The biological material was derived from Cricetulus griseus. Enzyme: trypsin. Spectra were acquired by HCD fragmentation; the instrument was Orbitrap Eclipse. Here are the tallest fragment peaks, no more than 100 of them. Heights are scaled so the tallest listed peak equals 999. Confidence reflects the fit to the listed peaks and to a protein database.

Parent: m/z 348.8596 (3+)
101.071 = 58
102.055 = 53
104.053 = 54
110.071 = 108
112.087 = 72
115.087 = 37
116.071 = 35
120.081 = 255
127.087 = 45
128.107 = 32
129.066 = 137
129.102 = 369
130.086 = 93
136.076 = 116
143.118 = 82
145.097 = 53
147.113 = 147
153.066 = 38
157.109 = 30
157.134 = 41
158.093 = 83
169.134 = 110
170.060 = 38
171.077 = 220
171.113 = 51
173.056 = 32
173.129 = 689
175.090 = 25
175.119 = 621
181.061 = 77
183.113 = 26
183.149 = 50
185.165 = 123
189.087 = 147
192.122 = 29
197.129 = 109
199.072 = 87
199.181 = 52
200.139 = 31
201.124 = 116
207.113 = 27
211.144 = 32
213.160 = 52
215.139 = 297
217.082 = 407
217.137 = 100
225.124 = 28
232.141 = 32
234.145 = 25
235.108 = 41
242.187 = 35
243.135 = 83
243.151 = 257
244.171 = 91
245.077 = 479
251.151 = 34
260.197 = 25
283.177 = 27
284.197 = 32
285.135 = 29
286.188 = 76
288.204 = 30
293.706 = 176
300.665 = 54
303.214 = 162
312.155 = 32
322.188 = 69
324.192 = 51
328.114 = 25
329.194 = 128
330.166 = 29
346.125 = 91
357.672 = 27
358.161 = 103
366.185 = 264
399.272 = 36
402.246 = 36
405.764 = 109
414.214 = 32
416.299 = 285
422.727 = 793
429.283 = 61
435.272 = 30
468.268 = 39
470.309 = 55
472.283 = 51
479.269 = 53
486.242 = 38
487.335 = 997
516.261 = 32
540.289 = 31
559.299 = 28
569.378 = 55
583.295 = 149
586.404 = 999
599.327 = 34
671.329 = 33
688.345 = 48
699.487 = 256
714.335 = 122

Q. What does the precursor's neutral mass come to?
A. 1043.557 Da, obtained as 3 × (m/z − 1.00728).

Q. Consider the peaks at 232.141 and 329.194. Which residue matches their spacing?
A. The peaks are 97.053 apart, matching proline (P) with residue mass 97.053.

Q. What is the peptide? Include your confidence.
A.
1) SLLMDRPGR (almost certain)

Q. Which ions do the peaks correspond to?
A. 104.053 is imm M | 112.087 is imm R-NH3 | 157.109 is y1-H2O | 158.093 is y1-NH3 | 173.129 is a2 | 175.119 is y1 | 183.113 is b2-H2O | 201.124 is b2 | 232.141 is y2 | 243.151 is y4++ | 300.665 is y5++ | 329.194 is y3 | 357.672 is y6-NH3++ | 366.185 is y6++ | 414.214 is y7-NH3++ | 422.727 is y7++ | 468.268 is y4-NH3 | 479.269 is y8++ | 516.261 is internal LMDR | 583.295 is y5-NH3 | 714.335 is y6-NH3
Probable second peptide in the scan: TDEIVALKR (3+), giving 217.082 is b2 | 303.214 is y2 | 346.125 is b3 | 416.299 is y3 | 487.335 is y4 | 586.404 is y5 | 699.487 is y6